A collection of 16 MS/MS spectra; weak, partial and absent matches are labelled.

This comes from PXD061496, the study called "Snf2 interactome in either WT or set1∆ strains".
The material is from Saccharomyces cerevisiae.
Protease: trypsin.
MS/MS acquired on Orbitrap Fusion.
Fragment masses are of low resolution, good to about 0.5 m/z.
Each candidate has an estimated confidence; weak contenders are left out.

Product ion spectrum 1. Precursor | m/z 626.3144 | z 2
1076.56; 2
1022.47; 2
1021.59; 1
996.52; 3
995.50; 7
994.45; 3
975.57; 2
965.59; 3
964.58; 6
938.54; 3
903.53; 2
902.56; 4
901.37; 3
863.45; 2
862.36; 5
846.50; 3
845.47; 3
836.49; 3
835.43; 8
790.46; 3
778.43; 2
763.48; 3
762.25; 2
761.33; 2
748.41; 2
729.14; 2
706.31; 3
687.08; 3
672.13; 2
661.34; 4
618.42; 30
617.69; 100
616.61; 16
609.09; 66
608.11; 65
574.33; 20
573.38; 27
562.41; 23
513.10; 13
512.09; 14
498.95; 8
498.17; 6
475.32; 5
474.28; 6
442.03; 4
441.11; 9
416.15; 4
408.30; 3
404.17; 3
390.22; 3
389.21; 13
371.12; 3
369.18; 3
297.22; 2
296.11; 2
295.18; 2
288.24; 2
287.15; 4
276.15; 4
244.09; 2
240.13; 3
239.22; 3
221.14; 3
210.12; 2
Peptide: LFKS[Formyl]SDGVNEK (prob. 55%); alternatively [Formyl]-LFKSSDGVNEK (prob. 30%); alternatively LFKSS[Formyl]DGVNEK (prob. 5%)
Measured neutral mass: 1250.614 Da
Fragment annotation, assuming the first:
276.15	y2
371.12	b3-H2O
389.21	b3
573.38	b5-H2O
617.69	precursor-H2O²⁺
661.34	y6
706.31	b6
748.41	y7
763.48	b7
862.36	b8

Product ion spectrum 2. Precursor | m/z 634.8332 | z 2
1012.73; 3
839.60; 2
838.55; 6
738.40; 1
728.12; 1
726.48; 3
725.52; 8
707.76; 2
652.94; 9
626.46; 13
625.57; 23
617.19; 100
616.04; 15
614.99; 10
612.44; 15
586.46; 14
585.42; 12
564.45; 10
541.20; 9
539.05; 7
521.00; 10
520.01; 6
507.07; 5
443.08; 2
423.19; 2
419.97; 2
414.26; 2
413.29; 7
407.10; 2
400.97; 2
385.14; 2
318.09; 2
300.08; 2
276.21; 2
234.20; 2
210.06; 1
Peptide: NAQETALKHT[Formyl]K (prob. 85%); alternatively another sequence or form (prob. 15%)
Precursor mass error: -0.2 ppm
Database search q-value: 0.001
Measured neutral mass: 1267.652 Da
Fragment annotation:
276.21	y2
413.29	y3
414.26	y3 M+1
541.20	y4
614.99	b6
625.57	precursor-H2O²⁺
725.52	y6
726.48	y6 M+1
838.55	b8-H2O
839.60	b8-H2O M+1

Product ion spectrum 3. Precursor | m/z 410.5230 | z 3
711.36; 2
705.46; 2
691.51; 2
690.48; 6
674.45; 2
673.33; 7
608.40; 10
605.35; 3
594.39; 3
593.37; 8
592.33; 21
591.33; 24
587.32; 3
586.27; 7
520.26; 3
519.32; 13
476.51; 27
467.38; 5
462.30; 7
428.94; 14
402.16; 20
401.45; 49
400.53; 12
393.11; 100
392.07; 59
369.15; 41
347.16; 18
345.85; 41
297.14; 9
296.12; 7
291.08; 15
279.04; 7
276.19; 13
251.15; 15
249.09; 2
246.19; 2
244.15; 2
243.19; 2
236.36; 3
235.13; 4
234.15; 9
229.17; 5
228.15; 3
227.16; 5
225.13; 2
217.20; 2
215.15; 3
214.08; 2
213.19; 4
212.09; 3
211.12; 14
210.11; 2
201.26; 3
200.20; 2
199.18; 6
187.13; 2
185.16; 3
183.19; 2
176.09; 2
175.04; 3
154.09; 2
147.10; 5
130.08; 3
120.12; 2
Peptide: no reliable match
Measured neutral mass: 1228.547 Da

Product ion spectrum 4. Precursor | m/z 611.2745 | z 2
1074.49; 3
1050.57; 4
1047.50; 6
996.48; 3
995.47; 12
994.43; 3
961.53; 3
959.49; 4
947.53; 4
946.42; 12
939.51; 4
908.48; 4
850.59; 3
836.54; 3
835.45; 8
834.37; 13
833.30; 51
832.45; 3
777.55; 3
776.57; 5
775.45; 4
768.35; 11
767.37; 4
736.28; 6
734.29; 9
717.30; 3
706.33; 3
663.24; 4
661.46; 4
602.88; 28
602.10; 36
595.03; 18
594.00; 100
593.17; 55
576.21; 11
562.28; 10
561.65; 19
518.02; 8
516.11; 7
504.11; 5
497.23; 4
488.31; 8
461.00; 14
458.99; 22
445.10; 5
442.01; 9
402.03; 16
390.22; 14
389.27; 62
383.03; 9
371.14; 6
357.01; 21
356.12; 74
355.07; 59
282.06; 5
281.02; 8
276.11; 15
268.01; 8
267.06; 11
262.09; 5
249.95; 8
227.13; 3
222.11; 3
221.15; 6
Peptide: [Formyl]-NDEEM[Oxidation]AVLTR (prob. 85%); alternatively another sequence or form (prob. 15%)
Precursor mass error: +0.1 ppm
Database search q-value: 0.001
Measured neutral mass: 1220.534 Da
Fragment annotation:
276.11	y2
389.27	y3
390.22	y3 M+1
488.31	y4
516.11	b4
602.10	precursor-H2O²⁺
663.24	b5
717.30	b6-NH3
734.29	b6
833.30	b7
834.37	b7 M+1
946.42	b8
1047.50	b9

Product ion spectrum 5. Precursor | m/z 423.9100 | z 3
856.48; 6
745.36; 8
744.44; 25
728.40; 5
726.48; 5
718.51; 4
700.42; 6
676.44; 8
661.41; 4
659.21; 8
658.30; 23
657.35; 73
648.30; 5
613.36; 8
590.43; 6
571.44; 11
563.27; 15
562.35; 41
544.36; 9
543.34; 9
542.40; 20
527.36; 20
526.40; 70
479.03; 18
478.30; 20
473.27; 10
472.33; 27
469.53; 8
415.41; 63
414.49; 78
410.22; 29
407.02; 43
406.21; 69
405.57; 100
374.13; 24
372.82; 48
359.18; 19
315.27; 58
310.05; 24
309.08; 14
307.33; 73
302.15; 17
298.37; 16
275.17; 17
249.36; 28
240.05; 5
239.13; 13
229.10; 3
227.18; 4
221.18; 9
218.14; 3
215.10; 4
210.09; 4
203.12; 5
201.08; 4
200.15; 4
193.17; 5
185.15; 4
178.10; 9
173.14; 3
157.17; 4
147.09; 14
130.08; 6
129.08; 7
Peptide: LAQT[Formyl]EPRLVSK (prob. 50%); alternatively LAQTEPRLVS[Formyl]K (prob. 15%); alternatively another sequence or form (prob. 35%)
Measured neutral mass: 1268.708 Da
Fragment annotation, assuming the first:
129.08	y1-H2O
147.09	y1
185.15	b2
302.15	y5²⁺
414.49	y7²⁺
469.53	b8²⁺
562.35	b10²⁺
571.44	b5

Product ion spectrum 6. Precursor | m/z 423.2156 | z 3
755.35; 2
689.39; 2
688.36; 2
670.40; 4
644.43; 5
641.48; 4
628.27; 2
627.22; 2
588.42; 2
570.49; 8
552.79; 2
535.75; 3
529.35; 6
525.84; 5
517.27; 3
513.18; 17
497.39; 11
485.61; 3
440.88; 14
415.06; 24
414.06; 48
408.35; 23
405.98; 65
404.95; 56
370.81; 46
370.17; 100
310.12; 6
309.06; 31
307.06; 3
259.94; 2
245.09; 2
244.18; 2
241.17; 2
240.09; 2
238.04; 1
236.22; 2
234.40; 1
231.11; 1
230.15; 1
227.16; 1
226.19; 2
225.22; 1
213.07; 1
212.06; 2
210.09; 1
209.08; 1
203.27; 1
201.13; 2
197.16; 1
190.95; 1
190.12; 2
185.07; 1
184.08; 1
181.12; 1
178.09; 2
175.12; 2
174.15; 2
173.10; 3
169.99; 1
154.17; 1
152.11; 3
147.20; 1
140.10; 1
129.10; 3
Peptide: [Carbamidomethyl]-C[Carbamidomethyl]GHTNQLRPK (prob. 65%); alternatively C[Carbamidomethyl]GH[Carbamidomethyl]TNQLRPK (prob. 5%); alternatively another sequence or form (prob. 30%)
Measured neutral mass: 1266.625 Da
Fragment annotation, assuming the first:
129.10	y1-H2O
244.18	y2
497.39	y8²⁺
513.18	b4 or y4
525.84	y9²⁺
641.48	y5

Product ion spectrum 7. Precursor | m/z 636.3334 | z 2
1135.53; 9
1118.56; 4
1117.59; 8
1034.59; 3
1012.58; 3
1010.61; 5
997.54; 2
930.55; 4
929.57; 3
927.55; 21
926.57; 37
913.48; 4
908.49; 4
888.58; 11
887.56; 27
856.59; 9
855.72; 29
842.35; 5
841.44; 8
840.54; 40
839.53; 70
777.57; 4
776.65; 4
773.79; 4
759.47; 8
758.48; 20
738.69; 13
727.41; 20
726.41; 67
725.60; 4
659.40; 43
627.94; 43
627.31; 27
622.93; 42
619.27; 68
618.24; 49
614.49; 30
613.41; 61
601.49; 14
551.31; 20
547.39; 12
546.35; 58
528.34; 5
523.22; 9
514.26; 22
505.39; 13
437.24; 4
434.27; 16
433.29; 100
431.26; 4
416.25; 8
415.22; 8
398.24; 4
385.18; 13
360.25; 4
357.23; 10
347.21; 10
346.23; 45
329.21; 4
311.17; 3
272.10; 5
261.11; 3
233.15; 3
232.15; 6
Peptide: [Formyl]-ENIEVILSNGR (prob. 90%)
Precursor mass error: +0.4 ppm
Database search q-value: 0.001
Measured neutral mass: 1270.652 Da
Fragment annotation:
232.15	y2
272.10	b2
329.21	y3-NH3
346.23	y3
357.23	a3
385.18	b3
415.22	y4-H2O
416.25	y4-NH3
433.29	y4
434.27	y4 M+1
514.26	b4
528.34	y5-H2O
546.35	y5
547.39	y5 M+1
613.41	b5
614.49	b5 M+1
627.31	precursor-H2O²⁺
659.40	y6
726.41	b6
727.41	b6 M+1
758.48	y7
759.47	y7 M+1
839.53	b7
840.54	b7 M+1
887.56	y8
888.58	y8 M+1
908.49	b8-H2O
926.57	b8
927.55	b8 M+1
1012.58	a9

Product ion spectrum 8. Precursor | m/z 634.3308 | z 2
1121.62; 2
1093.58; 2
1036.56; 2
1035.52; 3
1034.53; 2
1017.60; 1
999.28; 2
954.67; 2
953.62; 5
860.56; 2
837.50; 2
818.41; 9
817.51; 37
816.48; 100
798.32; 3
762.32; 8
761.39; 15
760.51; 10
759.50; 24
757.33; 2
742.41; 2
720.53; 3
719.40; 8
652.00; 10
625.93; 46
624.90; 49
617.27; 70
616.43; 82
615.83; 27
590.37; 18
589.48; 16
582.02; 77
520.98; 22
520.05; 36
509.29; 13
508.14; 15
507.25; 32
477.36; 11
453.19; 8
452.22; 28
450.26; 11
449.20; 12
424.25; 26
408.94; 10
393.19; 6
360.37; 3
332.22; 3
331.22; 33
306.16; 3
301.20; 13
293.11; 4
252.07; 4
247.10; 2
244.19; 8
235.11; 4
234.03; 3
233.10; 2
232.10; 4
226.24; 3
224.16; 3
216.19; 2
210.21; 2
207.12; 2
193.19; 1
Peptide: SINHPPD[Carbamidomethyl]FKR (prob. 40%); alternatively SINHPPDFK[Carbamidomethyl]R (prob. 30%); alternatively another sequence or form (prob. 30%)
Measured neutral mass: 1266.647 Da
Fragment annotation, assuming the first:
360.37	y5²⁺
408.94	y6²⁺
424.25	a4
452.22	b4
453.19	b4 M+1
477.36	y7²⁺
582.02	y9-H2O²⁺
624.90	precursor-H2O²⁺
719.40	y5
720.53	y5 M+1
798.32	y6-H2O
816.48	y6
817.51	y6 M+1
953.62	y7
954.67	y7 M+1
1093.58	b9

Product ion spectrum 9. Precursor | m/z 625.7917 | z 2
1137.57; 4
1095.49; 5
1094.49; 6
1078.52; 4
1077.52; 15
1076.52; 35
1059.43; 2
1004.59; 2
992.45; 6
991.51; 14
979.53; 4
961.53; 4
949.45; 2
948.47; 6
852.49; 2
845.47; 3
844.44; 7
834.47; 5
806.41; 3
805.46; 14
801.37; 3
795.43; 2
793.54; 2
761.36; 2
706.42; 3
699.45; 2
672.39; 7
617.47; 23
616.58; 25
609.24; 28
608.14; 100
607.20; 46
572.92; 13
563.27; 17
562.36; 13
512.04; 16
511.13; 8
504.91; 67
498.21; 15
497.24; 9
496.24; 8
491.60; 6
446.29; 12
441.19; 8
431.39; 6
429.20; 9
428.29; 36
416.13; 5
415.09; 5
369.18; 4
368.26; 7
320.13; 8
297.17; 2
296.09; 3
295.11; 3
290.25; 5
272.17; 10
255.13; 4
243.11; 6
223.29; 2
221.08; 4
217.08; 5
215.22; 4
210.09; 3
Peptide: LEFD[Carbamidomethyl]QDRDR (prob. 75%); alternatively another sequence or form (prob. 25%)
Measured neutral mass: 1249.569 Da
Fragment annotation:
215.22	a2
243.11	b2
272.17	y2-H2O or y4-H2O²⁺
290.25	y2
428.29	y3-H2O
429.20	y3-H2O M+1
431.39	y6²⁺
446.29	y3
504.91	y7²⁺
562.36	b4
805.46	b6
806.41	b6 M+1
844.44	y6-NH3
845.47	y6-NH3 M+1
961.53	b7
991.51	y7-NH3
992.45	y7-NH3 M+1
1059.43	b8-NH3
1076.52	b8
1077.52	b8 M+1
1137.57	y8

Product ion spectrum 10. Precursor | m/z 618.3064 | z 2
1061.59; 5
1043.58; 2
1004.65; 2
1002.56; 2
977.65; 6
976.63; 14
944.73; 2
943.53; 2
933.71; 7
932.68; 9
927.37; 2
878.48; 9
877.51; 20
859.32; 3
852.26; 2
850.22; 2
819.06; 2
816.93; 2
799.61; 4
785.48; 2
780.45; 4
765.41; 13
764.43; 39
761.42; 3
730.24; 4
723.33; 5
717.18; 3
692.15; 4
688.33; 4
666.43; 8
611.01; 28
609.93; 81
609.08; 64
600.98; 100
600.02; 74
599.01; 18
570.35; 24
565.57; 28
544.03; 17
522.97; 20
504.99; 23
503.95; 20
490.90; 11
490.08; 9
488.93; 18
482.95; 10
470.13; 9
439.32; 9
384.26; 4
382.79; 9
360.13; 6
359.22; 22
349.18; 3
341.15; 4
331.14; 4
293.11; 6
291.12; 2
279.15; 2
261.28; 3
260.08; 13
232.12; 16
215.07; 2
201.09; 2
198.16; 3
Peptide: C[Carbamidomethyl]VVIH[Carbamidomethyl]NGSHR (prob. 70%); alternatively another sequence or form (prob. 30%)
Measured neutral mass: 1234.598 Da
Fragment annotation:
232.12	a2
260.08	b2
341.15	b3-H2O
359.22	b3
360.13	b3 M+1
382.79	y6²⁺
439.32	y7²⁺ or y4-NH3
488.93	y8²⁺
570.35	y5
609.08	precursor-H2O²⁺
666.43	b5
764.43	y6
765.41	y6 M+1
780.45	b6
877.51	y7
878.48	y7 M+1
976.63	y8
977.65	y8 M+1
1043.58	b9-H2O
1061.59	b9

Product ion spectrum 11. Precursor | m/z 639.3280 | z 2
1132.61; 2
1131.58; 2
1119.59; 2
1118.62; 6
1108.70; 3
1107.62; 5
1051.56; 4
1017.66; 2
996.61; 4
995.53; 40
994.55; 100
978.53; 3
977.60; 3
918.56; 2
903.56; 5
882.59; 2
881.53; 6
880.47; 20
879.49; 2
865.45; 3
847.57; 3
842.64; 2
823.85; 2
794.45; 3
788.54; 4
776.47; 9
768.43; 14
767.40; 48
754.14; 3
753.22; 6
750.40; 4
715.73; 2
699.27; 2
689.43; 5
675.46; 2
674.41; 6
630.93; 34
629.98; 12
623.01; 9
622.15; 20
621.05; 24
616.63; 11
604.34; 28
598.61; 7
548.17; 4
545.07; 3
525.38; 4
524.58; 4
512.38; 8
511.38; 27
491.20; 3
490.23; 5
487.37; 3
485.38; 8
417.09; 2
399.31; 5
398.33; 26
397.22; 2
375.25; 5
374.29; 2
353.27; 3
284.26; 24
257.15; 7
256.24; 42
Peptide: [Carbamidomethyl]-LLNLYNDNNK (prob. 85%); alternatively another sequence or form (prob. 15%)
Precursor mass error: +0.2 ppm
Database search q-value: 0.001
Measured neutral mass: 1276.641 Da
Fragment annotation:
256.24	a2
284.26	b2
375.25	y3
398.33	b3
399.31	b3 M+1
490.23	y4
511.38	b4
512.38	b4 M+1
604.34	y5
674.41	b5
675.46	b5 M+1
750.40	y6-NH3
767.40	y6
768.43	y6 M+1
788.54	b6
880.47	y7
881.53	y7 M+1
903.56	b7
994.55	y8
995.53	y8 M+1
1017.66	b8
1107.62	y9
1108.70	y9 M+1
1131.58	b9

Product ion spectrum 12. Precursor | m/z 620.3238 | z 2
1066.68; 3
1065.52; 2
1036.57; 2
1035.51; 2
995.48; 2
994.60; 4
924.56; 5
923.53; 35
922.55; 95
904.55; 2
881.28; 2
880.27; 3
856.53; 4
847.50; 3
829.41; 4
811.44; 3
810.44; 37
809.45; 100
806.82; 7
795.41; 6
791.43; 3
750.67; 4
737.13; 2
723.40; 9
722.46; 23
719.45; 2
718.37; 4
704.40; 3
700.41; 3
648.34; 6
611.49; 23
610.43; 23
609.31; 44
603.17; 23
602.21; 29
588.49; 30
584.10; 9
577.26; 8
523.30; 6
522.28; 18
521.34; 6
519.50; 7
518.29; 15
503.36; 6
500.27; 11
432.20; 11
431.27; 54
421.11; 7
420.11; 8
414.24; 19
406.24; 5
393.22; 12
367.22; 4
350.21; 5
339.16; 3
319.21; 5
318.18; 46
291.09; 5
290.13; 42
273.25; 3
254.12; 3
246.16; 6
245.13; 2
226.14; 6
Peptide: [Carbamidomethyl]-M[Oxidation]LLSLSEFAR (prob. 90%)
Precursor mass error: +0.1 ppm
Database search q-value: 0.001
Measured neutral mass: 1238.633 Da
Fragment annotation:
246.16	y2
290.13	a2
318.18	b2
393.22	y3
414.24	b3-NH3
431.27	b3
432.20	b3 M+1
500.27	b4-H2O
518.29	b4
522.28	y4
523.30	y4 M+1
609.31	y5
610.43	y5 M+1
611.49	precursor-H2O²⁺
700.41	b6-H2O
704.40	y6-H2O
718.37	b6
719.45	b6 M+1
722.46	y6
723.40	y6 M+1
791.43	y7-H2O
809.45	y7
810.44	y7 M+1
829.41	b7-H2O
847.50	b7
904.55	y8-H2O
922.55	y8
923.53	y8 M+1
994.60	b8
995.48	b8 M+1
1065.52	b9

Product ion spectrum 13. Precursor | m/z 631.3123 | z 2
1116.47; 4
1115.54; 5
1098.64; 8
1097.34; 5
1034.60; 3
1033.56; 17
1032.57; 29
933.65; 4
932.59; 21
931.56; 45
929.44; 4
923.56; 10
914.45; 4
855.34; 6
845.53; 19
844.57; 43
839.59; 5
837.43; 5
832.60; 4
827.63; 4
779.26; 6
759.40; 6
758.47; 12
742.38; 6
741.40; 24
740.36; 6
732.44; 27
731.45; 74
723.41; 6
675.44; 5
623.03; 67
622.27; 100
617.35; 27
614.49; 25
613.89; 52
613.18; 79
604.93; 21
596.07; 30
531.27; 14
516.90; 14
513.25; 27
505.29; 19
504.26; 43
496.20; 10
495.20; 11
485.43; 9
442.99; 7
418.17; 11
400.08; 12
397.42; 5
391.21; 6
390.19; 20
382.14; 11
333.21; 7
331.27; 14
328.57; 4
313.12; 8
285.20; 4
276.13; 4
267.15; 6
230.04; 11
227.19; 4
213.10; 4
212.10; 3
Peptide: N[Deamidated]NTSLNINGWK (prob. 75%); alternatively NN[Deamidated]TSLNINGWK (prob. 25%)
Measured neutral mass: 1260.610 Da
Fragment annotation, assuming the first:
212.10	b2-H2O
213.10	b2-NH3
230.04	b2
313.12	b3-H2O
331.27	b3
333.21	y2
390.19	y3 or a4
400.08	b4-H2O
418.17	b4
504.26	y4
505.29	y4 M+1
513.25	b5-H2O
516.90	y9²⁺
531.27	b5
617.35	y5
622.27	precursor-H2O²⁺
731.45	y6
732.44	y6 M+1
740.36	b7-H2O
741.40	b7-NH3
742.38	b7-NH3 M+1
758.47	b7
759.40	b7 M+1
844.57	y7
845.53	y7 M+1
855.34	b8-NH3
914.45	y8-NH3
929.44	b9
931.56	y8
932.59	y8 M+1
1032.57	y9
1033.56	y9 M+1
1098.64	b10-NH3
1115.54	b10
1116.47	b10 M+1

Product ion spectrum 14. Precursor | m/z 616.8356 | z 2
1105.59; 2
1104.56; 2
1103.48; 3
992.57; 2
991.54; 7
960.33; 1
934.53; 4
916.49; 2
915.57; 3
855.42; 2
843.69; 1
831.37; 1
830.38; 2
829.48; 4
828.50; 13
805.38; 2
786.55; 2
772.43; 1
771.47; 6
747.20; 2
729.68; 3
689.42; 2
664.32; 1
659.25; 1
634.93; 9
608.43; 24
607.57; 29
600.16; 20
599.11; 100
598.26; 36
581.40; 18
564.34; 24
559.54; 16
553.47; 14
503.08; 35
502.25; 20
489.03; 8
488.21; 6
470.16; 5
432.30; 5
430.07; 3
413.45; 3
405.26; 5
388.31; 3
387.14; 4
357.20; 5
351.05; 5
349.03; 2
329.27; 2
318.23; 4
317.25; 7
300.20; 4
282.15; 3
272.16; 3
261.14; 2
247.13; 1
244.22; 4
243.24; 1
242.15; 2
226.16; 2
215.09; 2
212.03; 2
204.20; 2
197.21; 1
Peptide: unidentified
Measured neutral mass: 1231.657 Da

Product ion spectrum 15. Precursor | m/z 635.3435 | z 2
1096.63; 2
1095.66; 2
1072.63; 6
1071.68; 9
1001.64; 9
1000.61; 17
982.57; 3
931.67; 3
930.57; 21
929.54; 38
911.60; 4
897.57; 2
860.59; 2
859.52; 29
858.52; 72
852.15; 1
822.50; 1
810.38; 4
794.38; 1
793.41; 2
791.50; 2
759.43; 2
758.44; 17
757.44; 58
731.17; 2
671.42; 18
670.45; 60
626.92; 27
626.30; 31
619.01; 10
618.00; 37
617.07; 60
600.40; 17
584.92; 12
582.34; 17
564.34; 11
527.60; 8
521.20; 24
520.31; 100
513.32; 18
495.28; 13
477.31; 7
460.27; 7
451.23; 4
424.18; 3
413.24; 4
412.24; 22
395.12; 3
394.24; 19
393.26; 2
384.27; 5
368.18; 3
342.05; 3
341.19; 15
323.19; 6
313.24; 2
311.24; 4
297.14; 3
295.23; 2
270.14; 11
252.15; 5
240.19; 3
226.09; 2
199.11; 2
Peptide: TPAAATSPID[Carbamidomethyl]IR (prob. 75%); alternatively another sequence or form (prob. 25%)
Measured neutral mass: 1268.672 Da
Fragment annotation:
199.11	b2
252.15	b3-H2O
270.14	b3
313.24	a4
323.19	b4-H2O
341.19	b4
384.27	a5
394.24	b5-H2O
395.12	b5-H2O M+1
412.24	b5
413.24	b5 M+1
460.27	y3
495.28	b6-H2O
513.32	b6
582.34	b7-H2O
584.92	y11²⁺
600.40	b7
626.30	precursor-H2O²⁺
670.45	y5
671.42	y5 M+1
757.44	y6
758.44	y6 M+1
793.41	b9-NH3
810.38	b9
858.52	y7
859.52	y7 M+1
911.60	y8-H2O
929.54	y8
930.57	y8 M+1
1000.61	y9
1001.64	y9 M+1
1071.68	y10
1072.63	y10 M+1
1095.66	b11

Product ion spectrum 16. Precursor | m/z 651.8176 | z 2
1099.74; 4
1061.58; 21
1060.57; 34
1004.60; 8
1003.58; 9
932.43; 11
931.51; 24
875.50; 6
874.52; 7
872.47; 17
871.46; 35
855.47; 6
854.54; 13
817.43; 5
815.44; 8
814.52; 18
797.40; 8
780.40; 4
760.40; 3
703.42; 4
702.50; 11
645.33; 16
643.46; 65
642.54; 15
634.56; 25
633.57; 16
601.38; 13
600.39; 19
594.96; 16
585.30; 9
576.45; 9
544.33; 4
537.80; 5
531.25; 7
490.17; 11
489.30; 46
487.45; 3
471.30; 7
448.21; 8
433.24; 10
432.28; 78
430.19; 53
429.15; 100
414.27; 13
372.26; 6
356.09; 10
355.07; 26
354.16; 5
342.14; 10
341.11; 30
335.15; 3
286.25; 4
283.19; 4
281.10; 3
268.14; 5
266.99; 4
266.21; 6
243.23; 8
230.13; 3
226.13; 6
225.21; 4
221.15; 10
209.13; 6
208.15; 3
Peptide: NKEND[Carbamidomethyl]NVPSTK (prob. 70%); alternatively another sequence or form (prob. 30%)
Measured neutral mass: 1301.621 Da
Fragment annotation:
225.21	b2-H2O
226.13	b2-NH3
230.13	y2-H2O
243.23	b2
266.21	y5²⁺
335.15	y3
354.16	b3-H2O
355.07	b3-NH3
372.26	b3
414.27	y4-H2O
432.28	y4
433.24	y4 M+1
594.96	y10²⁺
645.33	y6
817.43	y7
871.46	b7
872.47	b7 M+1
931.51	y8
932.43	y8 M+1
1060.57	y9
1061.58	y9 M+1